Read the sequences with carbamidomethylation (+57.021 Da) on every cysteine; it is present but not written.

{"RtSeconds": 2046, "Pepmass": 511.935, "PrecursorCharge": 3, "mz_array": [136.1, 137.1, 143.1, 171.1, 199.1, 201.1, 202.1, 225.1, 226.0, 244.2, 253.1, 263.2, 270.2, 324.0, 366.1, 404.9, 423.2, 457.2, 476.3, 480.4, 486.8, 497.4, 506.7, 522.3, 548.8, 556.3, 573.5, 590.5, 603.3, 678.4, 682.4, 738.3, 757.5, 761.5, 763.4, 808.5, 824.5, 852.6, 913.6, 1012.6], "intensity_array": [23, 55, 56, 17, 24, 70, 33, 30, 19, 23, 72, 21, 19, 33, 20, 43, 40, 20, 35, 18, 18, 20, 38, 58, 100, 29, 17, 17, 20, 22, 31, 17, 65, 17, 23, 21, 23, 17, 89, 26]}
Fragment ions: y7 at 852.6, y8 at 1012.6, y8²⁺ at 506.7, y9²⁺ at 556.3, b2 at 199.1, b4 at 423.2, b5 at 522.3, b6 at 682.4, y1-H2O at 137.1, a2 at 171.1
Best hit: TPHSVCHQK[Label:13C(6)15N(2)]PQAK[Label:13C(6)15N(2)] - very high, 99%
Matched intensity: 25% | Bond coverage: 4 of 12 | Source protein: DNA repair protein RAD52 homolog (RAD52, P43351) | Residues: 370-382 | Organism: Homo sapiens | Precursor neutral mass: 1532.783 Da

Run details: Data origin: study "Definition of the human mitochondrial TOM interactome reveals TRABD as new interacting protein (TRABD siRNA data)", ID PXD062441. Taxonomy: Homo sapiens. Conditions of this sample: strain: HEK293 Flp-In T-REx; material: whole cell lysate; medium: SILAC DMEM high glucose with 10% dialyzed FBS; time: 72 h after siRNA transfection; silac mix: TRABD siRNA versus non-targeting siRNA. The enzyme used for digestion was trypsin. Spectra from Orbitrap Ascend, fragmentation method HCD. Fragment masses are of low resolution, good to about 0.5 m/z.